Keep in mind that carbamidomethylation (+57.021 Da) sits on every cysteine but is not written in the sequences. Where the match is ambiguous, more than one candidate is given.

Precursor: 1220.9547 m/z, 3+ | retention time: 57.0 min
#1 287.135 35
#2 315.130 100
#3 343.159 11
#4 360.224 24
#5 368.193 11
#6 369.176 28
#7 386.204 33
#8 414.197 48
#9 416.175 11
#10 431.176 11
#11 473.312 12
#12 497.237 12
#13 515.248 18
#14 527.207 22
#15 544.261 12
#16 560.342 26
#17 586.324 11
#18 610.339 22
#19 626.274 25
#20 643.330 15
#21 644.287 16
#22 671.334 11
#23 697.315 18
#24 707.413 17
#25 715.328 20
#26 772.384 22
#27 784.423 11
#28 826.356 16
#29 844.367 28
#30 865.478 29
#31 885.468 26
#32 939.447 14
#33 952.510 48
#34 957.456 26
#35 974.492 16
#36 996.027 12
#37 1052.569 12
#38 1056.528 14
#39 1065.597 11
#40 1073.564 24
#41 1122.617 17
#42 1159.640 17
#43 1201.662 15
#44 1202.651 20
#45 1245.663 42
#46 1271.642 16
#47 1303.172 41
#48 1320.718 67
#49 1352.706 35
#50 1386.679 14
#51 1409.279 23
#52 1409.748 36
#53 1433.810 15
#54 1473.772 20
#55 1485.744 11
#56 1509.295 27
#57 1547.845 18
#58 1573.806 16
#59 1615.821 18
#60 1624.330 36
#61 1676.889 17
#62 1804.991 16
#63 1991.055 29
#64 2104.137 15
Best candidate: GADAVTEAELVDGDTILGEKENLTPGLSGTFSLNVK (prob. 99%)
Molecular formula: C158H258N40O59; Mass error: +0.1 ppm; Backbone bonds with an ion: 26 of 35; From protein: Lipoprotein (FRAAL1402, Q0RQW2); Stretches of unproven order: G1-A4, G13-D14, T15-I16, G18-E19, G29-T30, N34-K36
Interpreted peaks: 315.130 (b_4); 1320.718 (y_13); 952.510 (y_9); 414.197 (b_5); 1245.663 (y_24(2+)); 1303.172 (y_25(2+)); 1624.330 (y_31(2+)); 1352.706 (y_26(2+)); 287.135 (a_4); 386.204 (a_5); 865.478 (y_8); 1991.055 (y_19); 844.367 (b_9); 1509.295 (y_29(2+)); 957.456 (b_10); 560.342 (y_5); 626.274 (b_7-H2O); 360.224 (y_3); 610.339 (y_12(2+)); 1473.772 (y_28(2+)); 1202.651 (y_12-NH3); 715.328 (b_8); 515.248 (b_6); 1547.845 (y_15); 697.315 (b_8-H2O); 1615.821 (y_31-NH3(2+)); 1676.889 (y_16); 1122.617 (y_11); 707.413 (y_6); 1159.640 (y_22(2+)); 1573.806 (y_30(2+)); 1804.991 (y_17); 644.287 (b_7); 826.356 (b_9-H2O); 2104.137 (y_20); 1201.662 (y_12-H2O); 1433.810 (y_14); 1056.528 (b_11); 939.447 (b_10-H2O); 996.027 (y_19(2+)); 473.312 (y_4); 1052.569 (y_20(2+)); 497.237 (b_6-H2O); 431.176 (TEAE internal); 1065.597 (y_10)

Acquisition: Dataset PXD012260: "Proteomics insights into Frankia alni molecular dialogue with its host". The origin of the sample is Frankia alni ACN14a. The sample: strain: ACN14a. Proteolysis was carried out with trypsin. Instrument = Q Exactive.